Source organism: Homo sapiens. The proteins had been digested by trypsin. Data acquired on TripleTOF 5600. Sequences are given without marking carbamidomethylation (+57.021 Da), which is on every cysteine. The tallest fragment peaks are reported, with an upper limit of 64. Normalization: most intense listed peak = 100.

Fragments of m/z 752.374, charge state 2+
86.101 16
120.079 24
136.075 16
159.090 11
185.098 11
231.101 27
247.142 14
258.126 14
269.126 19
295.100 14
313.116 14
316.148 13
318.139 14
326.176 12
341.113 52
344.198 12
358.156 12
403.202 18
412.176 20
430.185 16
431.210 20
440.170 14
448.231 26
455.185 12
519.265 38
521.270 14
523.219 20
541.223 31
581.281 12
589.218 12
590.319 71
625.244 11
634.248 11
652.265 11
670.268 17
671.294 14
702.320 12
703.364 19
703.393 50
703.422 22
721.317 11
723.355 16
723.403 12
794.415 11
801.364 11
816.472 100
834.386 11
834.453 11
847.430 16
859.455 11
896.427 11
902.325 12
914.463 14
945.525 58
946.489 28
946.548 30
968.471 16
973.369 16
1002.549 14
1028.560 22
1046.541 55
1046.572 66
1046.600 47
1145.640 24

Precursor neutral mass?
The expression (m/z − 1.00728) × 2 evaluates to 1502.733 Da.

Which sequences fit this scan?
1) EGGDVTELLAALCR [near certain, 99%]

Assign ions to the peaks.
816.47	y7
590.32	y5
1046.57	y9
945.53	y8
341.11	b4-H2O
703.39	y6
519.27	y4
541.22	b6-H2O
231.10	int(TE)
448.23	y3
1145.64	y10
1028.56	y9-H2O
431.21	y3-NH3
670.27	b7-H2O
914.46	b9
440.17	b5-H2O
896.43	b9-H2O
801.36	b8